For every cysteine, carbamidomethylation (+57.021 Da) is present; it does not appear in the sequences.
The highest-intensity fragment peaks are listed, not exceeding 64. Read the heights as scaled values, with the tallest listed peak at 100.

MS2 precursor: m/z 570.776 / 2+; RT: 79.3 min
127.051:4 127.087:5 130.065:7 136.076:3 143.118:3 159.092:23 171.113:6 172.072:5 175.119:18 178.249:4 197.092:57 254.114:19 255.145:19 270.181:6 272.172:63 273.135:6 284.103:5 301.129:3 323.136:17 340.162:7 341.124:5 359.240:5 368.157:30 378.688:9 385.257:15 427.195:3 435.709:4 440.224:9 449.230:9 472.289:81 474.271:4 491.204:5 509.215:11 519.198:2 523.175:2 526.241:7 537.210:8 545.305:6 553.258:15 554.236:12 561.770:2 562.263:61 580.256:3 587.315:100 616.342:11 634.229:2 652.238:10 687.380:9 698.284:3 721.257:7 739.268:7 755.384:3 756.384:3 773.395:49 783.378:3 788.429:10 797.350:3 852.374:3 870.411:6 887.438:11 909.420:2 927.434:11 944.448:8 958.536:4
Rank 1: VN[-17.0265]GNWDSLPR, probability 0.70 or something else, probability 0.30
Precursor neutral mass: 1139.537 Da
What each peak is: 159.092 is imm. W; 172.072 is internal GN; 175.119 is y1; 197.092 is b2; 254.114 is b3; 255.145 is y2-NH3; 272.172 is y2; 273.135 is internal NW-CO; 301.129 is internal NW; 340.162 is a4; 368.157 is b4; 378.688 is y6-NH3++; 385.257 is y3; 435.709 is y7-NH3++; 472.289 is y4; 526.241 is a5; 537.210 is b5-NH3; 554.236 is b5; 561.770 is p-H2O++; 562.263 is p-NH3++; 587.315 is y5; 652.238 is b6-NH3; 739.268 is b7-NH3; 755.384 is y6-H2O; 773.395 is y6; 870.411 is y7-NH3; 887.438 is y7; 927.434 is y8-NH3

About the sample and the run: Biological source: Moorella thermoacetica ATCC 39073. Experimental condition: strain: ATCC 39073. Digestion enzyme: trypsin. Peptides were fragmented with HCD and the spectra were recorded on Orbitrap Fusion Lumos.